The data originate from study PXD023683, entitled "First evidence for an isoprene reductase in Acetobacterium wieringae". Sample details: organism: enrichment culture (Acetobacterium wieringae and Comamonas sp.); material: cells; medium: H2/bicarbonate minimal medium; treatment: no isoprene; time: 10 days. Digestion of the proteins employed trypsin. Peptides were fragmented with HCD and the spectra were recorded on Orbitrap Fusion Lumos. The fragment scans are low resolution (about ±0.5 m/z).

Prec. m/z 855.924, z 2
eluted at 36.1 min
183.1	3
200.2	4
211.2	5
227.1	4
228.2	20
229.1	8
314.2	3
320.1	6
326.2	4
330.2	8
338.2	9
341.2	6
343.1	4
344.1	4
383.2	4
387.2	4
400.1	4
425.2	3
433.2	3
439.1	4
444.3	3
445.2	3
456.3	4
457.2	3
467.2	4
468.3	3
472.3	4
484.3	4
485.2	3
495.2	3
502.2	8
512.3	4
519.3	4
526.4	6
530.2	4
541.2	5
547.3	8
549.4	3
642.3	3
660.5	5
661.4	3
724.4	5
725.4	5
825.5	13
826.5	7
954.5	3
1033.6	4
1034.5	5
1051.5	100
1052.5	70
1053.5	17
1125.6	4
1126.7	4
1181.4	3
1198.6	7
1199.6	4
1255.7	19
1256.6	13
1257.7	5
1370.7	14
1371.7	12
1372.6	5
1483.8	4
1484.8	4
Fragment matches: {"338.2": "y2+ +YR", "467.2": "y3+ +E", "724.4": "y6+ +GSI", "825.5": "y7+ +T", "954.5": "y8+ +E", "1051.5": "y9+ +P", "526.4": "y9++", "1198.6": "y10+ +F", "1255.7": "y11+ +G", "1370.7": "y12+ +D", "1483.8": "y13+ +L", "228.2": "b2+ +IN", "341.2": "b3+ +L", "456.3": "b4+ +D", "660.5": "b6+ +GF", "320.1": "y2-H2O+", "1033.6": "y9-H2O+", "1034.5": "y9-NH3+", "211.2": "b2-NH3+", "495.2": "b5-H2O+", "642.3": "b6-H2O+", "200.2": "a2+", "826.5": "y7+ M+1", "1052.5": "y9+ M+1", "1199.6": "y10+ M+1", "1256.6": "y11+ M+1", "1371.7": "y12+ M+1", "1484.8": "y13+ M+1"}
Leading candidate: INLDGFPETGSIEYR 0.99
Explained intensity: 68%
Stretches of unproven order: I1-N2, G10-I12, Y14-R15